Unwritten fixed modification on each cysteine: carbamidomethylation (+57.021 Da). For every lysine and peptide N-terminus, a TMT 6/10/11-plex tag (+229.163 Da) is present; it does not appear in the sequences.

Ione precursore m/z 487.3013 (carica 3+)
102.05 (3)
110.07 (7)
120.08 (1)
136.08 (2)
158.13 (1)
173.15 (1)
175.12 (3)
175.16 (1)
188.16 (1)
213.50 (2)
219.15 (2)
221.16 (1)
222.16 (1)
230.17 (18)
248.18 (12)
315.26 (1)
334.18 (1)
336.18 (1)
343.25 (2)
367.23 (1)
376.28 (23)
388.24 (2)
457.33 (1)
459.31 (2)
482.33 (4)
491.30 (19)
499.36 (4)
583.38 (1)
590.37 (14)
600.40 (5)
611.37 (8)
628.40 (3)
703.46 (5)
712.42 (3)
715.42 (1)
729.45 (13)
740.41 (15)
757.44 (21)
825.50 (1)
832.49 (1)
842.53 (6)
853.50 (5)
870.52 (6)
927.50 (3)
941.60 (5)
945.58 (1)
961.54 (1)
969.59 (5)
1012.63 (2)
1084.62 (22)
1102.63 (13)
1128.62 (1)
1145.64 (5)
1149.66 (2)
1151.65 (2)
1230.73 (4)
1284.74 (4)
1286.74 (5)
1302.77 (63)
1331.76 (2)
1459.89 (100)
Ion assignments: 376.28 y1 | 491.30 y2 | 590.37 y3 | 703.46 y4 | 832.49 y5 | 961.54 y6 | 343.25 b1 | 499.36 b2 | 628.40 b3 | 757.44 b4 | 870.52 b5 | 969.59 b6 | 1084.62 b7 | 482.33 b2-NH3 | 611.37 b3-NH3 | 740.41 b4-NH3 | 853.50 b5-NH3 | 315.26 a1 | 600.40 a3 | 729.45 a4 | 842.53 a5 | 941.60 a6 | 1459.89 parent | 102.05 immonium E | 230.17 whole tag
Leading candidate: LREEIVDK (almost certain, 99%)
Formula: C59[13C]8H116N14[15N]2O19 | Mass error: +0.6 ppm | Matched intensity: 67% | Cleavages seen: 7 of 7 | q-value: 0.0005 | Taxon: Homo sapiens | Neutral mass: 1458.882 Da | Stretches of unproven order: none

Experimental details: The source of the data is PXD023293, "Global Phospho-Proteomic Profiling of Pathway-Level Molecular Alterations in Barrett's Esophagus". Sample organism: Homo sapiens. Conditions of this sample: material: esophageal biopsy; multiplexed: Barrett's esophagus, paired adjacent normal and non-Barrett's control biopsies. enzyme=trypsin. Analysis was carried out on Q Exactive HF-X. Note that fragments of known charge are reported as if singly charged.